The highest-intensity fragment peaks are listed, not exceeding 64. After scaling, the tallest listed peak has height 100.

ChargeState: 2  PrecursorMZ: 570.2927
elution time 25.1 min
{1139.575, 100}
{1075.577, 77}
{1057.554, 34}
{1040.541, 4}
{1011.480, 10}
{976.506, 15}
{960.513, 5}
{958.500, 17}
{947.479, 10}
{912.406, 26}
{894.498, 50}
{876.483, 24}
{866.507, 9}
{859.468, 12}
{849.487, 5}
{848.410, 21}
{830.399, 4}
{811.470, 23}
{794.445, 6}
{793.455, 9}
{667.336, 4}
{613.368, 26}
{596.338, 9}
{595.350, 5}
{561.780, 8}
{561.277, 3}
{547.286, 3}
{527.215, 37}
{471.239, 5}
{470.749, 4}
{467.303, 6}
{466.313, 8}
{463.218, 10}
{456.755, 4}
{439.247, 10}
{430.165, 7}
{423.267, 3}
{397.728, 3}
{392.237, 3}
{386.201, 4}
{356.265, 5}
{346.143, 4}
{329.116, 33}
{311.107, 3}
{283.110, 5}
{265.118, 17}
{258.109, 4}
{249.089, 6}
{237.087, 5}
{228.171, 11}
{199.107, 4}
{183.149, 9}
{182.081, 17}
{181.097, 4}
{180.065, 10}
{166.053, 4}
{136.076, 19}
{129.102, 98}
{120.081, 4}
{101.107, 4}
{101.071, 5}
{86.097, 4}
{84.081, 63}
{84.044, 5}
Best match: KVKQEPTM[Oxidation]Y
Estimated confidence: almost certain, 99%
Could also be: none close
PTMs: oxidation on M8
Formula: C50H82N12O16S
Calculated monoisotopic mass: 1138.5692 Da
Matched intensity: 60%
Precursor neutral mass: 1138.571 Da
Order not fixed by the main ion series: Q4-E5
Fragment assignments: 84.04 is immonium E-H2O, 84.08 is immonium K-NH3, 101.07 is immonium Q, 101.11 is a1, 136.08 is immonium Y, 182.08 is y1, 228.17 is b2, 265.12 is y2-CH4SO, 311.11 is y2-H2O, 329.12 is y2, 346.14 is int. PTM[Oxidation], 356.27 is b3, 386.20 is int. KQE, 430.17 is y3, 463.22 is y4-CH4SO, 466.31 is b4-H2O, 470.75 is b8-H2O 2+, 471.24 is b8-NH3 2+, 527.22 is y4, 561.78 is parent-NH3 2+, 595.35 is b5-H2O, 596.34 is b5-NH3, 613.37 is b5, 793.46 is b7-H2O, 794.45 is b7-NH3, 811.47 is b7, 848.41 is y7-CH4SO, 894.50 is b8-CH4SO, 912.41 is y7, 947.48 is y8-CH4SO, 958.50 is b8, 1011.48 is y8, 1139.58 is parent

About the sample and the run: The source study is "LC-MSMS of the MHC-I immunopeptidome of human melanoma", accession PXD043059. Organism: Homo sapiens. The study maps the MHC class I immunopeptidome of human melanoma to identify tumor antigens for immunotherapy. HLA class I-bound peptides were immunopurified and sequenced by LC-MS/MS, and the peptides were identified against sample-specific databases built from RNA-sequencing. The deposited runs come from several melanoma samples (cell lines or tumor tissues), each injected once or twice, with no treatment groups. Conditions of this sample: extract: MHC class I immunoprecipitated peptides. No protease was used to prepare these peptides. The measurements were made on orbitrap.